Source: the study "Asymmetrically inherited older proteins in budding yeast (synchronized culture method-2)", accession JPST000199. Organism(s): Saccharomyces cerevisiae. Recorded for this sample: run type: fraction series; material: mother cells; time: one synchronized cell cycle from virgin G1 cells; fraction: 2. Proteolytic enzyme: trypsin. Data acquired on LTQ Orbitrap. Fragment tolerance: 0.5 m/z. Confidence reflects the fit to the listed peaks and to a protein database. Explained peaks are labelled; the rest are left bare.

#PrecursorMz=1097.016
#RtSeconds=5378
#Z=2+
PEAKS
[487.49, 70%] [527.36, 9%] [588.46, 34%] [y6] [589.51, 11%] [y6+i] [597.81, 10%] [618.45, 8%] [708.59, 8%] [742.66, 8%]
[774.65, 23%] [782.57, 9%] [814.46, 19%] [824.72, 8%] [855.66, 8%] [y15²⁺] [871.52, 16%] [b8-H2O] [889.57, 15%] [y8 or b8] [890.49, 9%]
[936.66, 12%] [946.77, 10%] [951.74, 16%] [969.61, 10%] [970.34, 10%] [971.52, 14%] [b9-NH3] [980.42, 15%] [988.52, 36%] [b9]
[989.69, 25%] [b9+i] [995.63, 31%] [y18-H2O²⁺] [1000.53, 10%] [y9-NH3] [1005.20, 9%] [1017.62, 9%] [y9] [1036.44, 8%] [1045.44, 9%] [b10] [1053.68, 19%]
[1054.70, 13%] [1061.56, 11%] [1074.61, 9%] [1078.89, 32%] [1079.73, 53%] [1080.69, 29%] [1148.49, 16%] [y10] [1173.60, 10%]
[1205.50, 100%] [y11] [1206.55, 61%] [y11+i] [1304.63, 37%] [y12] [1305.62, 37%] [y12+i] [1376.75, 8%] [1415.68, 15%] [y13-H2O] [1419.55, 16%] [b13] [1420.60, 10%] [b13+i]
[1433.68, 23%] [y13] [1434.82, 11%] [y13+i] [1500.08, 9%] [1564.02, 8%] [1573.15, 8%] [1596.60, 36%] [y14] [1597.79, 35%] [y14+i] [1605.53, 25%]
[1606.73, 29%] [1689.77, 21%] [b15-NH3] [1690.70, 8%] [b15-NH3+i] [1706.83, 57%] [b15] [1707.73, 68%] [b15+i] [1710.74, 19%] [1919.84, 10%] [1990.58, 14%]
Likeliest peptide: GQIGQIYEVGMQDWTPDAGK
Assignment confidence: 99%
Chemical formula: C96H145N25O32S | Protein's organism: Saccharomyces cerevisiae | Residues the ladder does not order: G1-Q5, Q12-D13, P16-K20